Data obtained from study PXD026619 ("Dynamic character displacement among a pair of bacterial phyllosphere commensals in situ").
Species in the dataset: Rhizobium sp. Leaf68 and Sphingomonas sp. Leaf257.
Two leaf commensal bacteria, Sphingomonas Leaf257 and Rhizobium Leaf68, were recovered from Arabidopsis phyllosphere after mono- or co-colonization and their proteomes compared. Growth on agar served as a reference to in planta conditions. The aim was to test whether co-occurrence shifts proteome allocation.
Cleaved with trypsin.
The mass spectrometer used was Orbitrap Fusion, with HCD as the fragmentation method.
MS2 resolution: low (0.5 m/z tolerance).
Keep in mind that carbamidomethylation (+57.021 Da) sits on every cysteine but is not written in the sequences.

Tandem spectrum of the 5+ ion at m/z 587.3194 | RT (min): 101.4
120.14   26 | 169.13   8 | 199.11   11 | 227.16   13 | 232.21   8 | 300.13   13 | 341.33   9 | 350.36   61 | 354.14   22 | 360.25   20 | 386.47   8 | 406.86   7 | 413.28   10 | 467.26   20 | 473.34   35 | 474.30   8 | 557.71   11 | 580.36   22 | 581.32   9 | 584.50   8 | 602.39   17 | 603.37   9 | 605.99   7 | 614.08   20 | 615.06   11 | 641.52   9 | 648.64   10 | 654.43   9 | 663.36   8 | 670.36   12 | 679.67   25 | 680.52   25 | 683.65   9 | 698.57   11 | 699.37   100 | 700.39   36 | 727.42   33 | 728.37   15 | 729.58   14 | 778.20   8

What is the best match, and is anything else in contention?
1. TDHILFIASGAFHVAKPSDLLPELQGR | 99%

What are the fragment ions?
699.37 y6, 350.36 y6++, 700.39 y6 M+1, 473.34 y4, 727.42 b6, 120.14 imm. F, 354.14 b3, 580.36 b5, 467.26 b4, 360.25 y3, 602.39 y5, 728.37 b6 M+1, 670.36 b19+++, 698.57 y20+++, 199.11 b2-H2O, 581.32 b5 M+1, 603.37 y5 M+1, 474.30 y4 M+1, 232.21 y2, 406.86 y7++

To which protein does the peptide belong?
ATP-dependent protease ATPase subunit HslU (hslU, A0A7Y7QW94, Sphingomonas sanguinis), residues 288 to 314; it is shared, with other genes numbering 4.

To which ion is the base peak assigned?
What appears at m/z 699.37 is y6, namely the last 6 residues (PELQGR), charge 1+.

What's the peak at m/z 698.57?
The signal at m/z 698.57 is annotated y20+++: the last 20 residues (ASGAFHVAKPSDLLPELQGR), charge 3+.